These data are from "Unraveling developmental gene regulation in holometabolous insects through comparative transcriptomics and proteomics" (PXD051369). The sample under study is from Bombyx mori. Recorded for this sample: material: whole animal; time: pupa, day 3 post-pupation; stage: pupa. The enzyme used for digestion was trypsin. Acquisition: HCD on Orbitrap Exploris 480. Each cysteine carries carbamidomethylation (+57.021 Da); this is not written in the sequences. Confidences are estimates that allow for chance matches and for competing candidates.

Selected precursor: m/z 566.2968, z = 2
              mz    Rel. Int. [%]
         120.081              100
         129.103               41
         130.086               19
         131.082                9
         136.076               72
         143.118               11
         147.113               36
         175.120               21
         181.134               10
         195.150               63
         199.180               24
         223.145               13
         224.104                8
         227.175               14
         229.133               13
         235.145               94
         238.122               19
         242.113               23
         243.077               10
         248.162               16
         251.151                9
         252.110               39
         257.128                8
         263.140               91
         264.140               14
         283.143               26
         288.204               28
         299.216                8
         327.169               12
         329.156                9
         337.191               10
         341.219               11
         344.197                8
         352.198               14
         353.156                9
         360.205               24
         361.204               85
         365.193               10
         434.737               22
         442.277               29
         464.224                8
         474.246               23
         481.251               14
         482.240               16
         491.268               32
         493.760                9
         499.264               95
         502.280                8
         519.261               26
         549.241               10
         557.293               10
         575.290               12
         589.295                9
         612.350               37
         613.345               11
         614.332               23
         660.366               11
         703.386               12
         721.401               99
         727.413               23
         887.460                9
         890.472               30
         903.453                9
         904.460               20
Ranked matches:
- [Acetyl]-AQYLGDGPLR - 0.70
Neutral mass: 1130.579 Da
Assigned peaks: 136.076 immonium Y | 890.472 y8 | 442.277 y4 | 288.204 y2 | 727.413 y7 | 242.113 b2 | 614.332 y6 | 175.120 y1 | 575.290 b5 | 557.293 p-H2O++ | 224.104 b2-H2O